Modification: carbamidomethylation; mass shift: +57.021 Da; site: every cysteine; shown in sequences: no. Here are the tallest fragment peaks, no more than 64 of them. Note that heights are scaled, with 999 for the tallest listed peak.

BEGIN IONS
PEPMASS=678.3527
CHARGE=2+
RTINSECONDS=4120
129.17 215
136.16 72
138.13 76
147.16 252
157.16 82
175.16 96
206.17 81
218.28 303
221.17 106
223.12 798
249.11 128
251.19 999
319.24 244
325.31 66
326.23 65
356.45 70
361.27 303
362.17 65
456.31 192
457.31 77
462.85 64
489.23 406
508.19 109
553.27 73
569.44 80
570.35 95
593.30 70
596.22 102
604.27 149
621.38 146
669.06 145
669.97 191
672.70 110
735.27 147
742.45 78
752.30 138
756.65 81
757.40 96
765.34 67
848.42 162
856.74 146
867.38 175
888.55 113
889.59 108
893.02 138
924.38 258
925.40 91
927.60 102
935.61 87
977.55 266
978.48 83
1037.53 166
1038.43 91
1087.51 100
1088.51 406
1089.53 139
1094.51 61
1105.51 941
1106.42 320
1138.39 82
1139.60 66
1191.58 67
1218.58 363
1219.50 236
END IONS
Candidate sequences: {"HLQELMDGLTAK": 0.99}
Modifications: none
Formula: C58H98N16O19S
Calculated mass: 1354.6915 Da
Matched intensity: 73%
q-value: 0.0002
Protein: DNA topoisomerase I (top1a, Q1ED17)
Protein positions: 569-580
Taxon: Danio rerio
Precursor neutral mass: 1354.691 Da
Stretches of unproven order: none
Interpreted peaks: 147.16 (y1), 218.28 (y2), 319.24 (y3), 489.23 (y5), 735.27 (y7), 848.42 (y8), 977.55 (y9), 1105.51 (y10), 553.27 (y10(2+)), 1218.58 (y11), 251.19 (b2), 508.19 (b4), 621.38 (b5), 752.30 (b6), 867.38 (b7), 924.38 (b8), 462.85 (b8(2+)), 1037.53 (b9), 1138.39 (b10), 129.17 (y1-H2O), 1087.51 (y10-H2O), 1088.51 (y10-NH3), 361.27 (b3-H2O), 1191.58 (b11-H2O), 223.12 (a2), 593.30 (a5), 604.27 (y6 or b5-NH3), 925.40 (b8+i), 978.48 (y9+i), 1038.43 (b9+i), 1089.53 (y10-NH3+i), 1106.42 (y10+i), 1219.50 (y11+i)

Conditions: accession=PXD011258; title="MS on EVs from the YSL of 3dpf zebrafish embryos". Sample organism: Danio rerio. Sample conditions: material: extracellular vesicles. Proteins were proteolysed with trypsin. The instrument was LTQ Orbitrap, and the fragmentation method was HCD. Low-resolution MS/MS; allow 0.5 m/z on fragment masses.